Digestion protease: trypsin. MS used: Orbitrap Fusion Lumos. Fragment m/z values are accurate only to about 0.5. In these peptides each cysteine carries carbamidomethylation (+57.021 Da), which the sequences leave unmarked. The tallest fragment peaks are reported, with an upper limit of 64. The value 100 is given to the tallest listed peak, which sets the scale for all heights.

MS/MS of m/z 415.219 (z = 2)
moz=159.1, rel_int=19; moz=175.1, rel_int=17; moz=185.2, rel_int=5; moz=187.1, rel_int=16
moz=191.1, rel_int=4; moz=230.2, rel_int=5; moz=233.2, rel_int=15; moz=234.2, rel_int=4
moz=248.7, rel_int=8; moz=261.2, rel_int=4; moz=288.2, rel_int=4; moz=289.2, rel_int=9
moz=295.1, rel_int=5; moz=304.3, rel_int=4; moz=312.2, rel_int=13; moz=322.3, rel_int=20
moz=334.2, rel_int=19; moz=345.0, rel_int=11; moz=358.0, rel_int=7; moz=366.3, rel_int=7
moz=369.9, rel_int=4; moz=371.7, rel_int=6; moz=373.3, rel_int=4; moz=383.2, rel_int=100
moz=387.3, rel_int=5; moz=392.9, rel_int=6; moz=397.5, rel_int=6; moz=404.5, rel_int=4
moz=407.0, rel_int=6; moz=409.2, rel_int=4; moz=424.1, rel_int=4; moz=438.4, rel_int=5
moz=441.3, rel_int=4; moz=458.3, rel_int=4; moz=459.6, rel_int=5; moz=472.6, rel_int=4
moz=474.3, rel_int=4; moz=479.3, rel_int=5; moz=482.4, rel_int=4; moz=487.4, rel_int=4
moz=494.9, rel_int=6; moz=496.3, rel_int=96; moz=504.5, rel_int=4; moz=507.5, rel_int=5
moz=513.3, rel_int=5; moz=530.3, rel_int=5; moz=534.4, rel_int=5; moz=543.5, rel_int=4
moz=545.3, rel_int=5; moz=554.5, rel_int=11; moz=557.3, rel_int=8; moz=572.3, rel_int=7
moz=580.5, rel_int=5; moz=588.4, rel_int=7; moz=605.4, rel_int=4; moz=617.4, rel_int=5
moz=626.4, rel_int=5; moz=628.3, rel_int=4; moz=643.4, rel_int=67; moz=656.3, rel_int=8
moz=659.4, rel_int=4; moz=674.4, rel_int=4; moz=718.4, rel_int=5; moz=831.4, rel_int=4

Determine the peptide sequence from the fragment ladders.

The precursor ion (m/z 415.219, charge 2+) has a neutral mass of 828.423 Da.

y ladder (C-terminus first), start = water + proton (19.018):
y1 175.1: +156.1 = R
y2 312.2: +137.1 = H
y3 383.2: +71.0 = A
y4 496.3: +113.1 = L/I
y5 643.4: +147.1 = F
Remaining mass between the last y ion and MH+: 186.0 = a gap that fits W, or A + D, or E + G, or S + V (order open)

Starting from a proton (1.007), the b series reads from the N-terminus:
b? 187.1: +186.1 = a gap that fits W, or A + D, or E + G, or S + V (order open)
b? 334.2: +147.1 = F

Together the steps give <186.1>FLAHR, with each open stretch written as its mass. L = Leu or Ile.

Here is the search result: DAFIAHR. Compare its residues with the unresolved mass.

Gap 186.1 -> DA (186.064)
Calculated mass 828.424 Da; observed 828.423 Da.

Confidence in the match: 0.99
Identified fragments: a2 at 159.1 | y1 at 175.1 | b2 at 187.1 | y2-NH3 at 295.1 | y2 at 312.2 | y5++ at 322.3 | b3 at 334.2 | y3 at 383.2 | y4-NH3 at 479.3 | y4 at 496.3 | y5-NH3 at 626.4 | y5 at 643.4